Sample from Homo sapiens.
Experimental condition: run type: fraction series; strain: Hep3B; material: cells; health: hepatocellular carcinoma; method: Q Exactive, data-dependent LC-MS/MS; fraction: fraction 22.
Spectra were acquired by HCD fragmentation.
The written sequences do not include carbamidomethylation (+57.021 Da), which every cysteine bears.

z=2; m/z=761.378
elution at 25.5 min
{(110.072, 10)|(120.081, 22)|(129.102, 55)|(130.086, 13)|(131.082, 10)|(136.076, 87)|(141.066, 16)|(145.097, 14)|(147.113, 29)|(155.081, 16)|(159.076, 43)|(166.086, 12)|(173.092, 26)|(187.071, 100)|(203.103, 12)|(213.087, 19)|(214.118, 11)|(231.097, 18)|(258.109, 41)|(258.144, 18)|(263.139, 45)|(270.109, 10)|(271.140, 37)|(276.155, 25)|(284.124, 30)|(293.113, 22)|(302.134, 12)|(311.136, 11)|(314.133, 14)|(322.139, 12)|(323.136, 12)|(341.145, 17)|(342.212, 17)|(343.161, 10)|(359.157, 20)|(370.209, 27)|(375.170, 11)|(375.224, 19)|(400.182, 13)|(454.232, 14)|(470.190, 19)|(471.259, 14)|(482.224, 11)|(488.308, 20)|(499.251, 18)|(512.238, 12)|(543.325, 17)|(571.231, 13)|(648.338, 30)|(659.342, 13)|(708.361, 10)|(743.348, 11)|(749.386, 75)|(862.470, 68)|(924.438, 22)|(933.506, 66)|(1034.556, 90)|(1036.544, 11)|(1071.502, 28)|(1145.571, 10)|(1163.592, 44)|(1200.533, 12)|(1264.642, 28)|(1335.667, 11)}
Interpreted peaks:
| m/z | ion |
|---|---|
| 187.07 | b2+ |
| 1034.56 | y9+ |
| 749.39 | y6+ |
| 862.47 | y7+ |
| 933.51 | y8+ |
| 129.10 | y1-H2O+ |
| 1163.59 | y10+ |
| 159.08 | a2+ |
| 258.11 | b3+ |
| 284.12 | EAT-H2O internal |
| 648.34 | y5+ |
| 147.11 | y1+ |
| 1264.64 | y11+ |
| 173.09 | AT internal |
| 276.16 | y2+ |
| 359.16 | b4+ |
| 488.31 | y4+ |
| 213.09 | TE-H2O internal |
| 375.22 | y3+ |
| 470.19 | b5-H2O+ |
| 258.14 | y2-H2O+ |
| 231.10 | TE internal |
| 341.15 | b4-H2O+ |
| 155.08 | AT-H2O internal |
| 145.10 | AT-CO internal |
| 571.23 | b6-H2O+ |
| 659.34 | y12-H2O++ |
| 130.09 | y1-NH3+ |
| 203.10 | TE-CO internal |
| 302.13 | EAT internal |
| 375.17 | LTC internal |
Best candidate: GEATETALTCLVEK
Probability: 99%
PTMs: only the fixed ones
Theoretical neutral mass: 1520.7392 Da
Residues whose order the peaks leave open: G1-E2